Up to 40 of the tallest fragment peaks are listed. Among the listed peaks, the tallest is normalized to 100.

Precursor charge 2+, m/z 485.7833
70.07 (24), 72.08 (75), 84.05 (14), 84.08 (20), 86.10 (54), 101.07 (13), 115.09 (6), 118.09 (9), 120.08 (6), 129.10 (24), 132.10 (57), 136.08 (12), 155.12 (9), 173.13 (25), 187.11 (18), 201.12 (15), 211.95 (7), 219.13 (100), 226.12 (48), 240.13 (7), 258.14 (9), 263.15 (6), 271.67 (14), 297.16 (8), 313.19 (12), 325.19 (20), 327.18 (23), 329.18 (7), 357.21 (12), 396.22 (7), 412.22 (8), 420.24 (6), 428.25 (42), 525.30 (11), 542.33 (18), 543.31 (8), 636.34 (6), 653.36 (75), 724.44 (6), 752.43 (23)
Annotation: 132.10 -> y1 | 219.13 -> y2 | 543.31 -> y5 | 258.14 -> b2 | 357.21 -> b3 | 428.25 -> b4 | 525.30 -> b5 | 263.15 -> b5^2 | 653.36 -> b6 | 327.18 -> b6^2 | 752.43 -> b7 | 420.24 -> b8^2 | 201.12 -> y2-H2O | 240.13 -> b2-H2O | 636.34 -> b6-NH3 | 724.44 -> a7 | 187.11 -> int. VS | 226.12 -> int. PQ | 297.16 -> int. APQ | 325.19 -> int. PQV | 396.22 -> int. VAPQ | 412.22 -> int. PQVS | 70.07 -> Imm-P | 72.08 -> Imm-V | 84.05 -> Imm-E-H2O | 84.08 -> Imm-K-NH3 | 86.10 -> Imm-L/I | 101.07 -> Imm-Q
Proposed peptide: KEVAPQVSL
Estimated confidence: confident, 99%
Other contenders: none
PTMs: none
Mass error: +2.6 ppm
Share of listed intensity explained: 83%
Species: Homo sapiens
Neutral mass: 969.552 Da
Order taken from the database: K1-E2

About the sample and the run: Organism: Homo sapiens. Sample details: strain: HAP1; material: cultured cells; extract: HLA class I immunopeptides (W6/32 immunoprecipitation). Enzyme field: none; sample not digested. Instrument used: Q Exactive HF. Fragmentation used: HCD.